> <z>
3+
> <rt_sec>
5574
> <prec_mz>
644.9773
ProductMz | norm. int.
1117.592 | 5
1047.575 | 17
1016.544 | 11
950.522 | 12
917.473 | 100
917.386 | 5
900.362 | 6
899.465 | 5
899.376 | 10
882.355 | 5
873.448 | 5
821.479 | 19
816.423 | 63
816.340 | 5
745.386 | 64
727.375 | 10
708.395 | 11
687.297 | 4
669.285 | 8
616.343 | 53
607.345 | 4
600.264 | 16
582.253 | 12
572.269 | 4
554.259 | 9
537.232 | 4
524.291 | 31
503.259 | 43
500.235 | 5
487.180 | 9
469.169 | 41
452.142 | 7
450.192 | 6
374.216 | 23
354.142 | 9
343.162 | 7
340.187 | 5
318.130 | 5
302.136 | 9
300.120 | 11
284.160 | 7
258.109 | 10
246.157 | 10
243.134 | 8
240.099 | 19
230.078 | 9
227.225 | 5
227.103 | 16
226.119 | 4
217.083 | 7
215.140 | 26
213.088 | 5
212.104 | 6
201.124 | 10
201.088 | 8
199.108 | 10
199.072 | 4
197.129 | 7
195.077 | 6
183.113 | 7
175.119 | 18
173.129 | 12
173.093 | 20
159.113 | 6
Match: EQNDISETVTAELEQAR, 99%
Formula: C78H129N23O34
Calculated monoisotopic mass: 1931.9072 Da
Share of listed intensity explained: 77%
Protein's organism: Danio rerio
Order taken from the database: E1-Q2, N3-D4
Ion assignments:
internal TA: 173.093
internal IS-CO: 173.129
y(1): 175.119
internal IS-H2O: 183.113
internal SE-H2O: 199.072
internal AE: 201.088
internal IS: 201.124
internal EL-CO: 215.140
internal SE: 217.083
internal ND: 230.078
b(2)-H2O: 240.099
internal EL: 243.134
y(2): 246.157
b(2): 258.109
internal SET-H2O: 300.120
internal TAE: 302.136
internal SET: 318.130
internal NDI: 343.162
b(3)-H2O: 354.142
y(3): 374.216
b(4)-H2O: 469.169
b(4): 487.180
internal ELEQ: 500.235
y(4): 503.259
a(5): 572.269
b(5)-H2O: 582.253
b(5): 600.264
y(5): 616.343
b(6)-H2O: 669.285
b(6): 687.297
y(6)-H2O: 727.375
y(6): 745.386
b(7): 816.340
y(7): 816.423
b(8)-H2O: 899.376
y(8)-H2O: 899.465
b(8)-NH3: 900.362
b(8): 917.386
y(8): 917.473
y(9): 1016.544
y(10): 1117.592

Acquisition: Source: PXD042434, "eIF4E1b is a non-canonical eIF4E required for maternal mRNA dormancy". Organism: Danio rerio. Protein digestion was performed with trypsin. The fragments were produced by HCD.